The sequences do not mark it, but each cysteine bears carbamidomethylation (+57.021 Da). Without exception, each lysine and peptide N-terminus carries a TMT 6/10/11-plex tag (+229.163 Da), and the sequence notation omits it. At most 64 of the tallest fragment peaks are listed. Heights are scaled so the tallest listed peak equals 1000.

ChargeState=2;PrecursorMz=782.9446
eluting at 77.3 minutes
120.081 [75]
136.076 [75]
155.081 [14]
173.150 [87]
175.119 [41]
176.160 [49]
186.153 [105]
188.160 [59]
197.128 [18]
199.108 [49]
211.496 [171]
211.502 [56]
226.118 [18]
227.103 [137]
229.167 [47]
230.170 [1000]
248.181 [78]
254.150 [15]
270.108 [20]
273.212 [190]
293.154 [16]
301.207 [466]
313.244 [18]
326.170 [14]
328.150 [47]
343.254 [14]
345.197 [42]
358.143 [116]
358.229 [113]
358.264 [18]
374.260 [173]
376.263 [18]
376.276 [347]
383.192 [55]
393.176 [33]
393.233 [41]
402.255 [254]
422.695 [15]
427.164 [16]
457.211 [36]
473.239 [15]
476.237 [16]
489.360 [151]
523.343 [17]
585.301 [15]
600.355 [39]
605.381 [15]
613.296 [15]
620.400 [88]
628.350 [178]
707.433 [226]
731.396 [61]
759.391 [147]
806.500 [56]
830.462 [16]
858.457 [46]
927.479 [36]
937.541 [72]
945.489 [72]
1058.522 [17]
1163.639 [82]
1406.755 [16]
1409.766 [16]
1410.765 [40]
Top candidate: ATPEMVSMLK (secure, 99%)
PTMs: only the fixed ones
Elemental formula: C63[13C]8H123N13[15N]2O19S2
Calculated mass: 1563.8770 Da
Mass error: -1.5 ppm
Fragment annotation:
- tag ion, 230.170
- b1, 301.207
- y1, 376.276
- b2, 402.255
- y4, 707.433
- a1, 273.212
- b4, 628.350
- a2, 374.260
- y2, 489.360
- b5, 759.391
- PE internal, 227.103
- PEM internal, 358.143
- y3, 620.400
- y8, 1163.639
- y6, 937.541
- b7, 945.489
- a5, 731.396
- y5, 806.500
- TP internal, 199.108
- TPE internal, 328.150
- b6, 858.457
- a4, 600.355
- b7-H2O, 927.479
- PEMV internal, 457.211
- y1-H2O, 358.264
- b8-H2O, 1058.522
- a6, 830.462

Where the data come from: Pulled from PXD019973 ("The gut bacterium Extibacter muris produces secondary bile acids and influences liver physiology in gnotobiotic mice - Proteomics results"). The material is from Mus musculus. Conditions of this sample: material: liver. The proteins had been digested by trypsin. The spectra were recorded on Q Exactive HF.